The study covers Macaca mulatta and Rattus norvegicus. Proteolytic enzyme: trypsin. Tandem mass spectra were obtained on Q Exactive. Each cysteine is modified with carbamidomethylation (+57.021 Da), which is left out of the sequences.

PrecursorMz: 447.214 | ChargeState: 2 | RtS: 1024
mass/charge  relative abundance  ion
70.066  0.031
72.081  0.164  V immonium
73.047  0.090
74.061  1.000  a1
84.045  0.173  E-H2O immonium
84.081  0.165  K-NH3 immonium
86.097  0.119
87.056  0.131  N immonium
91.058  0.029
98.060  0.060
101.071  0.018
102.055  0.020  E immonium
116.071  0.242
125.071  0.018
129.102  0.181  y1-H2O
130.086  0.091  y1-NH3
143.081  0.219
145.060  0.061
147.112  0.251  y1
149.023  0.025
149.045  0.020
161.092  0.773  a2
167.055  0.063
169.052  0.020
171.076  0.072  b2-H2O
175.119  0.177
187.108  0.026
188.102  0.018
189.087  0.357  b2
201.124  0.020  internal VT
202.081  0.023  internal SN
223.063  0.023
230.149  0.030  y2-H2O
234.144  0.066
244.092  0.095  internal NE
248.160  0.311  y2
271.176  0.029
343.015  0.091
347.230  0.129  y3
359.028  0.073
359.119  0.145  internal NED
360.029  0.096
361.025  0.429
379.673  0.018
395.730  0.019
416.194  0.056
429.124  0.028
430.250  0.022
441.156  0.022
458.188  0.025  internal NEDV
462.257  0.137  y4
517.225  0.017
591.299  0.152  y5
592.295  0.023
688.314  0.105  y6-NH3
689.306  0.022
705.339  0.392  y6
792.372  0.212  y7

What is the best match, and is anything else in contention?
TSNEDVTK
Posterior probability: 99%
Also possible: none in contention

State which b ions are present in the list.
b2.

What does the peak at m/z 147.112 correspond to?
Identity of m/z 147.112: y1 - the last residue (K), charge 1+.

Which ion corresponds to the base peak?
The signal at m/z 74.061 is annotated a1: the first residue (T), charge 1+, minus CO.